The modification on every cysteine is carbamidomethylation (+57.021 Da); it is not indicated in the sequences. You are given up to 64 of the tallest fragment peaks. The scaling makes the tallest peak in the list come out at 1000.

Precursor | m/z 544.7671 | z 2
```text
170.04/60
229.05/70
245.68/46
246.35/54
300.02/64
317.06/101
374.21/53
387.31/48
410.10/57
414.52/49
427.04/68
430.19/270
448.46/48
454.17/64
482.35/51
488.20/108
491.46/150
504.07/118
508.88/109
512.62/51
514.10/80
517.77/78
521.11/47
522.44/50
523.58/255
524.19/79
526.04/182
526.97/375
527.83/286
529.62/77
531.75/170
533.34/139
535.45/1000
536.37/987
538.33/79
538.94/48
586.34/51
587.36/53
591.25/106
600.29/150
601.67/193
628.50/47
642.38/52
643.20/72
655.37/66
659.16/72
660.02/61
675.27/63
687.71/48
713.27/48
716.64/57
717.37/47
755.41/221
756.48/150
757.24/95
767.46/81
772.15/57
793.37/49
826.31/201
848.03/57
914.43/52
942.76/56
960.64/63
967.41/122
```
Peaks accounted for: y4 = 430.19, y5 +R = 586.34, y9^2 = 488.20, b3 +NMA = 317.06, b4 +G = 374.21, b6 +ER = 659.16, b9 +PAS = 914.43, y7-NH3 = 755.41, y8-NH3 = 826.31, b2-NH3 = 229.05, b3-NH3 = 300.02, b6-NH3 = 642.38, precursor-H2O^2 = 535.45
Best hit: NMAGERPASR
Certainty: high, 99%
Molecular formula: C42H73N17O15S; Precursor error: +0.3 ppm; Explained intensity: 29%; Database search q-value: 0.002; Source protein: RRM domain-containing protein (KP509_38G067800, A0A8T2Q5J2); Neutral mass: 1087.520 Da; Cleavage: one end was not made by the enzyme; Residues the ladder does not order: M2-A3, P7-S9

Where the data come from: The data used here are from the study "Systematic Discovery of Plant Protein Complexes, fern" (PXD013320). The sample was taken from Ceratopteris richardii. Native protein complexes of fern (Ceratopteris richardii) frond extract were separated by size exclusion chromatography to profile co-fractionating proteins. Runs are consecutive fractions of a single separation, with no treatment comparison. Sample conditions: run type: fraction series; material: frond extract; extract: native extract, size exclusion chromatography. Digestion protease: trypsin. These spectra were measured on Orbitrap Fusion. Fragments were measured at unit resolution, so match them within 0.5 m/z.